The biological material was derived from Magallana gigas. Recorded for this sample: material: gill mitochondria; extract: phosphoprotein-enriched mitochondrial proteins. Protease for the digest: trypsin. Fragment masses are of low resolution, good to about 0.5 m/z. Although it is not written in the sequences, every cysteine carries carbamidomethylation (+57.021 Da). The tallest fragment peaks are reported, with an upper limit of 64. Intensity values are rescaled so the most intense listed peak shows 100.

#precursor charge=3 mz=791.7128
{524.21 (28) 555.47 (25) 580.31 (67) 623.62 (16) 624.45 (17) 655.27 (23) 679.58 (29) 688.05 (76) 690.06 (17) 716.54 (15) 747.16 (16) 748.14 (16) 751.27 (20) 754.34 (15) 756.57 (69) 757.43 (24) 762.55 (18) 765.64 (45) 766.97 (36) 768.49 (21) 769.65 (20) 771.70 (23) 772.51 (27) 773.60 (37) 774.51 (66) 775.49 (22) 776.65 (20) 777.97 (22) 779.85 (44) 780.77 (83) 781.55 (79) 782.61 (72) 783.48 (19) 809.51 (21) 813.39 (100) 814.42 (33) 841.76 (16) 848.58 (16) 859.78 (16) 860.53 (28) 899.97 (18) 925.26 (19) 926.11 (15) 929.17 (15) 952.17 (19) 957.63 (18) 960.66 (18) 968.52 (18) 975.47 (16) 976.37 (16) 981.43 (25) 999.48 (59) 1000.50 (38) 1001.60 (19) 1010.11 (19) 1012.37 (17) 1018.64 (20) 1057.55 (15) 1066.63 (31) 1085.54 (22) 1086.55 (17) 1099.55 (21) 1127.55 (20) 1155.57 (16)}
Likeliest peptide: LQELRENESFQWGTMSVYR
ID confidence: 99%
Calculated mass: 2372.1219 Da
Bond coverage: 10 of 18
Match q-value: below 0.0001
Neutral mass: 2372.117 Da
Stretches of unproven order: L1-Q2, E3-E8, S16-V17, Y18-R19
Peak identities:
y(4): 524.21
y(5): 655.27
y(6): 756.57
y(7): 813.39
y(8): 999.48
y(9): 1127.55
y(17)++: 1066.63
b(8): 1012.37
b(9): 1099.55
b(11)++: 688.05
b(12)++: 780.77
b(13)++: 809.51
b(17)++: 1018.64
y(8)-H2O: 981.43
y(6) iso1: 757.43
y(7) iso1: 814.42
y(8) iso1: 1000.50